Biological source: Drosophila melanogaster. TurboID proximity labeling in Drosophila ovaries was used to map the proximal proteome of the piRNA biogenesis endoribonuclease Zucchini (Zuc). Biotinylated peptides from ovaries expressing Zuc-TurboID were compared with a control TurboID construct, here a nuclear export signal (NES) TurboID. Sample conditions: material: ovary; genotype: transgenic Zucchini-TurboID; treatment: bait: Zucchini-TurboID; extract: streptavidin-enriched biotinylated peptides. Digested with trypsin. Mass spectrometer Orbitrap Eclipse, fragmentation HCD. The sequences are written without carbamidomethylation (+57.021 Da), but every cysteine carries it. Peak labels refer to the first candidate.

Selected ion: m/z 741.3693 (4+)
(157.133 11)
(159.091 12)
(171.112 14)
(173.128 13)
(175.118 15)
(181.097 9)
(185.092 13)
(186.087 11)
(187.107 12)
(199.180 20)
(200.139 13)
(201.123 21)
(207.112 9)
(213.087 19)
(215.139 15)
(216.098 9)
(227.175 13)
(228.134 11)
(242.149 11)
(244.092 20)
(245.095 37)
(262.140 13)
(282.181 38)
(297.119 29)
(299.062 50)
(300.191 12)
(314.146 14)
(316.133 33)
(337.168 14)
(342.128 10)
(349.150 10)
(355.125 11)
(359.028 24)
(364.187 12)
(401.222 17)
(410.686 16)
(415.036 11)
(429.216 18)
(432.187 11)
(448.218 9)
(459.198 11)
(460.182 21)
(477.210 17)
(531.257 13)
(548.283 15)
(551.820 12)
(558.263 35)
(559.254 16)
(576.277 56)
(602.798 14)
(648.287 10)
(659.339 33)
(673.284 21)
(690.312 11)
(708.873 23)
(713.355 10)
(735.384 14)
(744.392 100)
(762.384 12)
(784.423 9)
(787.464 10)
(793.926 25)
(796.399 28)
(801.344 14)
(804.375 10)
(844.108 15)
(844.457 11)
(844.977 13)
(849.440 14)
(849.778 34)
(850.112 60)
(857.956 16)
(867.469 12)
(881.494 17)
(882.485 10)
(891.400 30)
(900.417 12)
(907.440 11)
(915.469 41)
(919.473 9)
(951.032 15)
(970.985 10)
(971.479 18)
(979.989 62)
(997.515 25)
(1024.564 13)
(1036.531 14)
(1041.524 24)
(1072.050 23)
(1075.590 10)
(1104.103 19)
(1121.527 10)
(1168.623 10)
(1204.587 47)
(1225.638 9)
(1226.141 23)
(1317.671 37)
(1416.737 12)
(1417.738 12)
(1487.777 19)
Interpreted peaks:
y2+ +DK: 262.140
y8+: 881.494
y9+ +C: 1041.524
y10+ +Y: 1204.587
y10++: 602.798
y11+ +I: 1317.671
y11++: 659.339
y12+ +V: 1416.737
y12++: 708.873
y13+ +A: 1487.777
y13++: 744.392
y14++ +V: 793.926
y15++ +Q: 857.956
y16++ +D: 915.469
y17++ +E: 979.989
y18++ +I: 1036.531
y19++ +A: 1072.050
y21+++ +PM(ox): 796.399
b2+ +QG: 186.087
b3+ +Q: 314.146
b4+ +Y: 477.210
b5+ +V: 576.277
b8+ +PM(ox)A: 891.400
y13-H2O++: 735.384
y15-NH3++: 849.440
y17-H2O++: 970.985
y17-NH3++: 971.479
b3-NH3+: 297.119
b4-H2O+: 459.198
b4-NH3+: 460.182
b5-H2O+: 558.263
b5-NH3+: 559.254
a5+: 548.283
int(VA): 171.112
int(QV-CO): 200.139
int(DQ-CO): 216.098
int(QV): 228.134
int(DQ): 244.092
int(PM(ox)): 245.095
int(PM(ox)A): 316.133
int(GQY): 349.150
int(PM(ox)AI): 429.216
int(GQYV): 448.218
int(PM(ox)AIED): 673.284
y12+ isotope: 1417.738
Top hit: QGQYVPM(ox)AIEDQVAVIYCGVRGHLDK [confident]
Modified residues: oxidation on M7
Theoretical neutral mass: 2961.4477 Da
Precursor mass error: +0.1 ppm
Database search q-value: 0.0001
Organism: Drosophila melanogaster
Observed mass: 2961.448 Da
Residues the ladder does not order: Q1-G2, P6-M7, G19-L24, D25-K26